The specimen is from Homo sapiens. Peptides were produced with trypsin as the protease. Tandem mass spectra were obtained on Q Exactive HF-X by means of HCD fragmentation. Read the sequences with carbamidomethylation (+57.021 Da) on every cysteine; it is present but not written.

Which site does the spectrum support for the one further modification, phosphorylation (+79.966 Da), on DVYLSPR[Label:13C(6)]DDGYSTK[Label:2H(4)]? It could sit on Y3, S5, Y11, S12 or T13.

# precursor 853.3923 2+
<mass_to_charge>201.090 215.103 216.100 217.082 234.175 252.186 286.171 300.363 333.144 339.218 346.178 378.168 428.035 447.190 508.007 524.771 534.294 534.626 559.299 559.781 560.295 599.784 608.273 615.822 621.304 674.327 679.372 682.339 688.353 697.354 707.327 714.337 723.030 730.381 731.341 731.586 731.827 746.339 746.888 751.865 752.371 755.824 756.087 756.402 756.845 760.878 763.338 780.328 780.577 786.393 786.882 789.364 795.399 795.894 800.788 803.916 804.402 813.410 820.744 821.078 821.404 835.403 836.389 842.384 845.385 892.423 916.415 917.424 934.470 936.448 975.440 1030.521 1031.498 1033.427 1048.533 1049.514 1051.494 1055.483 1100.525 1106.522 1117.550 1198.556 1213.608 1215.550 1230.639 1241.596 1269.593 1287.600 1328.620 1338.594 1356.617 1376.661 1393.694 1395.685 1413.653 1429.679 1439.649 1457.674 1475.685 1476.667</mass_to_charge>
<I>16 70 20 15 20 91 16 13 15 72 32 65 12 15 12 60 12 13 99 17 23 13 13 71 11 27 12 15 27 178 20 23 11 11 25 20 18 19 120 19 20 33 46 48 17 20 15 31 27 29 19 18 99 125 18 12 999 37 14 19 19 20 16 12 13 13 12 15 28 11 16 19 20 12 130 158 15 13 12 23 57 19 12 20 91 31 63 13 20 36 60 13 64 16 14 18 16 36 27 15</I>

Localization to S5 is in line with b3 at 378.168, y10 at 1215.550 and y11 at 1328.620; localization to Y3 is not. Checked against y9^2 at 524.771, y5 at 559.299 and y9 at 1048.533: S5 fits, no fit for Y11. There is a fit between y3 at 339.218, y5 at 559.299 and y9 at 1048.533 and S5, and none between y3 at 339.218, y5 at 559.299 and y9 at 1048.533 and S12. site: S5 | peptide: DVYLS[Phospho]PR[Label:13C(6)]DDGYSTK[Label:2H(4)].

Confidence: secure
Identified fragments: b2 215.103 | y2-H2O 234.175 | y2 252.186 | y3 339.218 | b3 378.168 | y9^2 524.771 | y5 559.299 | y10^2 608.273 | y11-H3PO4^2 615.822 | y6 674.327 | y12-H3PO4^2 697.354 | y12^2 746.339 | y13-H3PO4^2 746.888 | y13-H2O^2 786.882 | y7 789.364 | precursor-H3PO4^2 804.402 | b7 917.424 | b8-H3PO4 934.470 | y9-H2O 1030.521 | y9-NH3 1031.498 | y9 1048.533 | b9-H3PO4 1049.514 | b10-H3PO4 1106.522 | y10-H3PO4 1117.550 | y10 1215.550 | y11-H3PO4 1230.639 | b11-H3PO4 1269.593 | y11 1328.620 | b12-H3PO4 1356.617 | y12-H3PO4 1393.694 | b13-H3PO4 1457.674